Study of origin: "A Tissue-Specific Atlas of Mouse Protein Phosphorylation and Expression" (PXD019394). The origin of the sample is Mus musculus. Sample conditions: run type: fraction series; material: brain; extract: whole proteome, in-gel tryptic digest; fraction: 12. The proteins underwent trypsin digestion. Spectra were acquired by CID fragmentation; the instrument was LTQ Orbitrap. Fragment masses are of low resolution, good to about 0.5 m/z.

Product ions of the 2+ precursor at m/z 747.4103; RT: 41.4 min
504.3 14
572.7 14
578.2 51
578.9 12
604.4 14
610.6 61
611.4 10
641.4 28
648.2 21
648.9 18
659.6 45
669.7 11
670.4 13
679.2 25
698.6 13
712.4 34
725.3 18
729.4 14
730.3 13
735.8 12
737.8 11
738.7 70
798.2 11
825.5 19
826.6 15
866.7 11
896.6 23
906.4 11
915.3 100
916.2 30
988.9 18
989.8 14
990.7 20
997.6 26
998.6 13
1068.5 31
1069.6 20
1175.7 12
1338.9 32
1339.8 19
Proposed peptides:
* VVAGVATALAHK[Carbamidomethyl]YH (75%)
* VVAGVATALAH[Carbamidomethyl]KYH (10%)
* VVAGVATALAHKYH[Carbamidomethyl] (5%)
The peaks do not settle the modification site.
Explained peaks (top candidate):
mz,ion
504.3,y3
641.4,y4
712.4,y5
738.7,precursor-H2O++
825.5,y6
896.6,y7
990.7,b11
997.6,y8
998.6,y8 M+1
1068.5,y9
1069.6,y9 M+1
1175.7,b12
1338.9,b13
1339.8,b13 M+1